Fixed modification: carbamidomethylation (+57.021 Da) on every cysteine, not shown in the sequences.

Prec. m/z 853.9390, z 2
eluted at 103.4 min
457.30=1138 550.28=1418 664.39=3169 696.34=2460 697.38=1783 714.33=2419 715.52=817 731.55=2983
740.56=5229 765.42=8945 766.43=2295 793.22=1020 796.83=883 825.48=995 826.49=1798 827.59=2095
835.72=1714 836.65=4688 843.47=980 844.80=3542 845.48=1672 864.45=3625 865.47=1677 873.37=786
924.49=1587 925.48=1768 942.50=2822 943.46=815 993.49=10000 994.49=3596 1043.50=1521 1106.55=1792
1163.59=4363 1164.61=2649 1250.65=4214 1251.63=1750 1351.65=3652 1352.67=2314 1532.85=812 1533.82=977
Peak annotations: 550.28 (y4+); 664.39 (y5+ +N); 765.42 (y6+ +T); 864.45 (y7+ +V); 993.49 (y8+ +E); 1106.55 (y9+ +I); 1163.59 (y10+ +G); 1250.65 (y11+ +S); 1351.65 (y12+ +T); 740.56 (y13++ +Q); 796.83 (y14++ +L); 457.30 (b4+); 714.33 (b7+ +SGI); 843.47 (b8+ +E); 942.50 (b9+ +V); 1043.50 (b10+ +T); 1532.85 (b14+); 731.55 (y13-H2O++); 696.34 (b7-H2O+); 825.48 (b8-H2O+); 924.49 (b9-H2O+); 925.48 (b9-NH3+); 844.80 (p-H2O++); 715.52 (b7+ 13C); 766.43 (y6+ 13C); 865.47 (y7+ 13C); 943.46 (b9+ 13C); 994.49 (y8+ 13C); 1164.61 (y10+ 13C); 1251.63 (y11+ 13C); 1352.67 (y12+ 13C)
Candidate: NLQTSGIEVTNDFIR - confident, 99%
Mods: none | Calculated mass: 1705.8635 Da | Share of listed intensity explained: 84% | Backbone bonds with an ion: 12 of 14 | Measured neutral mass: 1705.863 Da | Residues the ladder does not order: D12-I14

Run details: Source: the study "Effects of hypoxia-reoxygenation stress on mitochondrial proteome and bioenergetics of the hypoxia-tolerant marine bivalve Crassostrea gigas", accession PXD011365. Taxon: Magallana gigas. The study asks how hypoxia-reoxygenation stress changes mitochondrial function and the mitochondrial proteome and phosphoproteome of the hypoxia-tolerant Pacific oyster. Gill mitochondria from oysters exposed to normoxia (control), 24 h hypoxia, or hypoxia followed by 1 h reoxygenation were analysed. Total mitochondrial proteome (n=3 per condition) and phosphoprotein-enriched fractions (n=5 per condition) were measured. The sample: material: gill mitochondria; extract: phosphoprotein-enriched mitochondrial proteins. The proteins underwent trypsin digestion. Fragmentation by CID. Low-resolution MS/MS; allow 0.5 m/z on fragment masses.